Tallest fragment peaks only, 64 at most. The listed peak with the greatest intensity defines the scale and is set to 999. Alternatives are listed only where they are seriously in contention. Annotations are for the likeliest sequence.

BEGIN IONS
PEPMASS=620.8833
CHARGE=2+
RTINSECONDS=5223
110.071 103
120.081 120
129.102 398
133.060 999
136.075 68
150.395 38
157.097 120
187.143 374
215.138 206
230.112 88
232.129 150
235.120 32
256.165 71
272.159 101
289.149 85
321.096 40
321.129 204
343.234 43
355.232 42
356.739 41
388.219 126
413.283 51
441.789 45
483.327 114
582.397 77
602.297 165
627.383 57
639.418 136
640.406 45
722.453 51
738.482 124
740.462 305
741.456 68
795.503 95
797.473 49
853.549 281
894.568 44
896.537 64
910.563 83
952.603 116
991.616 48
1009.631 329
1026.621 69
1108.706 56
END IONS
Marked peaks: 133.060 is y1 | 129.102 is GV-CO internal | 187.143 is a2 | 1009.631 is b10 | 740.462 is b7 | 853.549 is b8 | 215.138 is b2 | 232.129 is y2 | 388.219 is y4 | 157.097 is GV internal | 952.603 is b9 | 483.327 is KQLI internal | 272.159 is b3 | 289.149 is y3 | 256.165 is VGV internal | 1026.621 is y10 | 627.383 is b6 | 1108.706 is b11 | 722.453 is b7-H2O | 991.616 is b10-H2O | 355.232 is QLI internal
ID: TLGVKQLIVGVN
Chance of being right: 99%
Also possible: none
Mods: none | Chemical formula: C56H101N15O16 | Mass error: -2.4 ppm | Matched intensity: 69% | Measured neutral mass: 1239.752 Da

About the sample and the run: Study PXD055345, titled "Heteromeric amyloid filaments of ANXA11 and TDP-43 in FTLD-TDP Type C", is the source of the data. The sample under study is from Homo sapiens. Proteins were subjected to digestion with chymotrypsin. The spectra come from Q Exactive Plus, and fragmentation was by HCD.